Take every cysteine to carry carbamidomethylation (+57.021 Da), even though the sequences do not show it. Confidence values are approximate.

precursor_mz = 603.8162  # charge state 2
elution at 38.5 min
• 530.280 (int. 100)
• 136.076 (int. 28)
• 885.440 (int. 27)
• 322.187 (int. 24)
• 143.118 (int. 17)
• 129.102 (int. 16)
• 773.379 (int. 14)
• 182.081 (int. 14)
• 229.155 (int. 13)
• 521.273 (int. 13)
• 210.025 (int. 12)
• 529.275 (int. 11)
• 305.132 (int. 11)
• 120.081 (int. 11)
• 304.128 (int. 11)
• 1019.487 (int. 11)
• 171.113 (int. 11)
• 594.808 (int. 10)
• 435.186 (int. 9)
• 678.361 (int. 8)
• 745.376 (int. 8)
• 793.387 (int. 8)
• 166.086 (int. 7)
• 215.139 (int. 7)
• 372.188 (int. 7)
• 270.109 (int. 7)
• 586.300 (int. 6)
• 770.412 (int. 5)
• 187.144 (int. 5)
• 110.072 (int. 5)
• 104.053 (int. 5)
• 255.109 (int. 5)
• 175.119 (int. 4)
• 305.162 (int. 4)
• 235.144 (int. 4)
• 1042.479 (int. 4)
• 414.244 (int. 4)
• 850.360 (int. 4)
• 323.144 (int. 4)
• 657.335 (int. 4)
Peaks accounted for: 166.09 y1, 322.19 y2, 678.36 y5, 793.39 y6, 171.11 b2, 414.24 b4, 529.28 b5, 657.34 b6, 770.41 b7, 885.44 b8, 521.27 b9++, 305.16 y2-NH3, 1019.49 y8-NH3, 143.12 a2, 594.81 p-H2O++, 120.08 imm F
Suggested sequence: AVSRDQIDRF
Assignment confidence: confident
Next best: -
PTMs: none; Molecular formula: C51H83N17O17; Error: +2.1 ppm; Intensity explained: 37%; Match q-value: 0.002; Protein: Ras-related protein Rab-7L1 (RAB29, O14966); Observed mass: 1205.618 Da; Stretches of unproven order: A1-V2, S3-R4

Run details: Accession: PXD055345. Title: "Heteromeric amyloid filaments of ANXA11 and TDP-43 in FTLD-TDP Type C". Source species: Homo sapiens. Conditions of this sample: material: prefrontal cortex, sarkosyl-insoluble filament extract; clinical group: FTLD-TDP type C; extract: sarkosyl-insoluble, chymotrypsin digest; fraction: 1. Enzymatic digestion was performed using chymotrypsin. The peptide ions were fragmented by HCD; the mass spectrometer was Q Exactive Plus.